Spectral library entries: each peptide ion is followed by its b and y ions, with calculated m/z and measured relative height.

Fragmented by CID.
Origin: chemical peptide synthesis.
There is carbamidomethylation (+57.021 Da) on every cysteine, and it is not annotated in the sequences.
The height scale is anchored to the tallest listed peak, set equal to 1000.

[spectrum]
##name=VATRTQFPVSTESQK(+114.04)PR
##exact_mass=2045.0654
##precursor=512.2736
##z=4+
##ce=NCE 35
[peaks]
171.113	40 <b2>
257.658	10 <y3++>
272.160	130 <b3>
320.502	30 <y7+++>
329.188	20 <b6++>
365.204	80 <y5++>
402.722	140 <b7++>
414.886	400 <y10+++>
428.262	20 <b4>
429.725	10 <y6++>
451.248	50 <b8++>
463.909	80 <y11+++>
480.249	40 <y7++>
500.782	50 <b9++>
523.765	90 <y8++>
544.298	10 <b10++>
573.299	60 <y9++>
592.308	40 <b15+++>
621.826	930 <y10++>
624.659	10 <b16+++>
625.994	1000 <y15+++>
642.368	30 <y4>
649.673	420 <y16+++>
657.368	60 <b6>
659.344	20 <b12++>
695.360	70 <y11++>
702.859	10 <b13++>
729.400	50 <y5>
766.889	20 <b14++>
804.436	90 <b7>
1046.522	10 <y8>

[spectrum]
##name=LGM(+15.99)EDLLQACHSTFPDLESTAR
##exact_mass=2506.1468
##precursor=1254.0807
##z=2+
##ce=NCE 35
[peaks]
434.236	136 <y4>
563.278	45 <y5>
675.302	45 <b6>
676.362	773 <y6>
788.386	91 <b7>
791.389	45 <y7>
888.442	955 <y8>
916.444	91 <b8>
973.475	273 <y17++>
987.482	45 <b9>
1030.989	91 <y18++>
1035.510	455 <y9>
1080.982	45 <b19++>
1095.510	91 <y19++>
1131.506	91 <b20++>
1136.558	318 <y10>
1147.512	136 <b10>
1167.025	136 <b21++>
1169.028	136 <y20++>
1197.539	45 <y21++>
1223.590	1000 <y11>
1284.571	136 <b11>
1360.649	318 <y12>
1371.603	91 <b12>
1472.651	91 <b13>
1520.680	455 <y13>
1591.717	409 <y14>
1619.719	364 <b14>
1719.776	227 <y15>
1831.799	227 <b16>
1832.860	273 <y16>
1945.944	45 <y17>

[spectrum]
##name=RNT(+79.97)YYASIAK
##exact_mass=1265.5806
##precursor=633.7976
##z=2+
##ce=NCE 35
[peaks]
218.150	70 <y2>
271.151	60 <b2>
326.687	20 <y6++>
331.234	30 <y3>
389.650	40 <b5++>
408.219	20 <y7++>
418.266	80 <y4>
425.168	170 <b6++>
452.165	100 <b3>
468.684	30 <b7++>
489.303	130 <y5>
498.726	20 <y8++>
525.226	30 <b8++>
555.747	30 <y9++>
560.745	40 <b9++>
615.229	1000 <b4>
652.366	80 <y6>
778.292	60 <b5>
815.430	530 <y7>
849.329	110 <b6>
936.361	40 <b7>
996.444	30 <y8>
1049.445	20 <b8>
1110.487	10 <y9>
1120.482	130 <b9>

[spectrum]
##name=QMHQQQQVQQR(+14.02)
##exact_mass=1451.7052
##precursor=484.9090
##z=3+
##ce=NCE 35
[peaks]
189.135	90 <y1>
223.130	90 <y3++>
272.664	80 <y4++>
317.193	150 <y2>
327.145	110 <b5++>
336.693	70 <y5++>
391.174	330 <b6++>
397.165	30 <b3>
400.722	80 <y6++>
445.252	1000 <y3>
455.203	450 <b7++>
464.752	170 <y7++>
504.738	330 <b8++>
525.224	20 <b4>
528.781	50 <y8++>
544.320	610 <y4>
568.767	140 <b9++>
597.310	150 <y9++>
653.282	110 <b5>
662.831	30 <y10++>
672.379	270 <y5>
781.341	50 <b6>
800.437	20 <y6>
909.400	30 <b7>
1008.468	20 <b8>